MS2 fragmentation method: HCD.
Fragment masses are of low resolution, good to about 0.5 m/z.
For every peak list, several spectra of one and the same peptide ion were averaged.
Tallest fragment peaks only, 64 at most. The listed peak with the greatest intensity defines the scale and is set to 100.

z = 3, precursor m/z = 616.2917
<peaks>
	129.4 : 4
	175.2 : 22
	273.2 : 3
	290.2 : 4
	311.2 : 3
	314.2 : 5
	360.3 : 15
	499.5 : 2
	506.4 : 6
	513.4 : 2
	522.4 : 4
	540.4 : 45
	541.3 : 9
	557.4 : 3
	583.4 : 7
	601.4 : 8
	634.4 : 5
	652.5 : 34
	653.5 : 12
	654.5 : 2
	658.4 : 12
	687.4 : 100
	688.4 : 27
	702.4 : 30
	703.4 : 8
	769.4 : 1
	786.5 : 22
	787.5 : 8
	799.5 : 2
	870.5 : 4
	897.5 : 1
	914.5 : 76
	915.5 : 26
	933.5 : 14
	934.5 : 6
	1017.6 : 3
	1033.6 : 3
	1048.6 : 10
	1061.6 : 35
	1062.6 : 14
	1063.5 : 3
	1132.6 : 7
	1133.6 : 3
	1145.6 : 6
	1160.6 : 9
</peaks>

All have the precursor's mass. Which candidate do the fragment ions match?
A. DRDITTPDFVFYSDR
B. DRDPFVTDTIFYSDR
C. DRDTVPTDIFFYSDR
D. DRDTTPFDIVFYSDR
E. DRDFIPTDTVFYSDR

DRDITTPDFVFYSDR, choice A.

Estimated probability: 0.99
Ions assigned:
y1: 175.2
y2-NH3: 273.2
y2: 290.2
y3-NH3: 360.3
y4: 540.4
y4 isotope: 541.3
b5-H2O: 583.4
b5: 601.4
y5: 687.4
y5 isotope: 688.4
b6: 702.4
b6 isotope: 703.4
y6-NH3: 769.4
y6: 786.5
y6 isotope: 787.5
b7: 799.5
b8-NH3: 897.5
b8: 914.5
b8 isotope: 915.5
y7: 933.5
y7 isotope: 934.5
y8: 1048.6
b9: 1061.6
b9 isotope: 1062.6
y9: 1145.6
b10: 1160.6